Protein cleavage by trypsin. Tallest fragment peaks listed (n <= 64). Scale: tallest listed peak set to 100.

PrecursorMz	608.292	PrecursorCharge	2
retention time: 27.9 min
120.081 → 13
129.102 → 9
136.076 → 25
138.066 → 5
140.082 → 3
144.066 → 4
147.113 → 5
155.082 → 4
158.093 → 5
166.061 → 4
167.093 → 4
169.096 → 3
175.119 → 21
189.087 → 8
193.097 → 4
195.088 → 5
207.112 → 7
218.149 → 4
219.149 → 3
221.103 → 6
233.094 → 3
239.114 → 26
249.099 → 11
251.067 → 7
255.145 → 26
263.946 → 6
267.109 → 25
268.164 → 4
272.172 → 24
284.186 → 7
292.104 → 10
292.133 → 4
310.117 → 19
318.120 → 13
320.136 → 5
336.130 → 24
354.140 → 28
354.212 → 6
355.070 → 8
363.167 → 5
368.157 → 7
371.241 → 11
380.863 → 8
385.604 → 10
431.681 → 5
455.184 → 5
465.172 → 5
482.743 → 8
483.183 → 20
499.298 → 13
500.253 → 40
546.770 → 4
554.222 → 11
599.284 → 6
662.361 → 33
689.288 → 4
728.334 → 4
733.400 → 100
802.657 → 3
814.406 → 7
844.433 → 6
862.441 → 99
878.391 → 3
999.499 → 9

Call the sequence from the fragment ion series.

A precursor at m/z 608.292 with charge 2+ means a neutral mass of 1214.569 Da.

y ions in order from the C-terminus, measured from water plus a proton (19.018):
y1 175.119: +156.101 = R
y2 272.172: +97.053 = P
y3 371.241: +99.069 = V
y4 499.298: +128.057 = Q
y5 662.361: +163.063 = Y
y6 733.400: +71.039 = A
y7 862.441: +129.041 = E
y8 999.499: +137.058 = H
Going from the last y ion to the whole peptide (MH+): 216.08 = a gap, perhaps C + L/I, or D + T, or E + S

In the b series, reading runs from the N-terminus and begins at a proton (1.007):
b? 354.140: +353.133 = an unread stretch
b? 483.183: +129.043 = E
b? 554.222: +71.039 = A

Reading, N- to C-terminus: (216.08 Da)HEAYQVPR (unresolved stretches are given as masses).

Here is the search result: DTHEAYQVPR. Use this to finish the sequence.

216.08 Da is DT, whose residues add up to 216.075.
Whole peptide: calculated 1214.568 Da, measured 1214.569.

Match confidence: 99%
Peak annotations: 136.076 (imm. Y), 158.093 (y1-NH3+), 175.119 (y1+), 189.087 (a2+), 221.103 (internal TH-H2O), 239.114 (internal TH), 249.099 (internal HE-H2O), 255.145 (y2-NH3+), 267.109 (internal HE), 272.172 (y2+), 336.130 (b3-H2O+), 354.140 (b3+), 354.212 (y3-NH3+), 363.167 (internal AYQ), 368.157 (internal THE), 371.241 (y3+), 465.172 (b4-H2O+), 483.183 (b4+), 499.298 (y4+), 500.253 (y8++), 554.222 (b5+), 599.284 (parent-H2O++), 662.361 (y5+), 733.400 (y6+), 844.433 (y7-H2O+), 862.441 (y7+), 999.499 (y8+)